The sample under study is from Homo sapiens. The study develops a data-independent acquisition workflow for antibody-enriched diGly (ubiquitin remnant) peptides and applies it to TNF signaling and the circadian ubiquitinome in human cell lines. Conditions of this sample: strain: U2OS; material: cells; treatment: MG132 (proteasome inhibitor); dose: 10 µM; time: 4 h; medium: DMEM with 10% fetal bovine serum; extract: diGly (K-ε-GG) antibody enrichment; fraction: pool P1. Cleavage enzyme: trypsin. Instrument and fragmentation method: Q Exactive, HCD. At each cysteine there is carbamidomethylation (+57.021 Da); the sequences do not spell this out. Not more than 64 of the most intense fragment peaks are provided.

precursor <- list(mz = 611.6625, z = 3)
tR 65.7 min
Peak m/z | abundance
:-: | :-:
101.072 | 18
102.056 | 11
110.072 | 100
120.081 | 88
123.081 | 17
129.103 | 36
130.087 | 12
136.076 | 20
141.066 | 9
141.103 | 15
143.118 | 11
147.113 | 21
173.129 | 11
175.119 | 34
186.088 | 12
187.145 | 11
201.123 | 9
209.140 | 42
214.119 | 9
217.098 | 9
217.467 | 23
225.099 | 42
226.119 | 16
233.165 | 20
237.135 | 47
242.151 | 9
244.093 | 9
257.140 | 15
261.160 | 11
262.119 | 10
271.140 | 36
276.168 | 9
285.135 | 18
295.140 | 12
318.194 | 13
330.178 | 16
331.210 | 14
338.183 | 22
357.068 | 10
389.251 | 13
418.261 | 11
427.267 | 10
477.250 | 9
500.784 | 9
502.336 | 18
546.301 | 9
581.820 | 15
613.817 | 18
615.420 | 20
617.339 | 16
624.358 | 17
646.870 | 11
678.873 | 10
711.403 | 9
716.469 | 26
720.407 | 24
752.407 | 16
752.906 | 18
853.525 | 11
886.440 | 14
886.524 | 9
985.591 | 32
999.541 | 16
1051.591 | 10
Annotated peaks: 101.072 is immonium Q, 110.072 is immonium H, 120.081 is immonium F, 175.119 is y1, 276.168 is y2, 330.178 is b2, 389.251 is y3, 418.261 is y7-H2O^2, 427.267 is y7^2, 477.250 is b3, 500.784 is y8^2, 502.336 is y4, 613.817 is y10-NH3^2, 615.420 is y5, 646.870 is y11-CH4SO^2, 678.873 is y11^2, 716.469 is y6, 720.407 is y12-CH4SO^2, 752.407 is y12^2, 752.906 is y12^2+i, 853.525 is y7, 1051.591 is y9-CH4SO
Leading candidate: SK[GG]FLQDM[Oxidation]HTLLLTR
Match confidence: confident, 99%
Other contenders: n/a
Modifications: a diglycine remnant of ubiquitin on K2 and oxidation on M7; Calculated mass: 1831.9615 Da; Matched intensity: 41%; Backbone bonds with an ion: 10 of 13; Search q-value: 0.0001; From protein: Sterile alpha motif domain-containing protein 9 (SAMD9, Q5K651); Protein positions: 1025-1038; Measured neutral mass: 1831.966 Da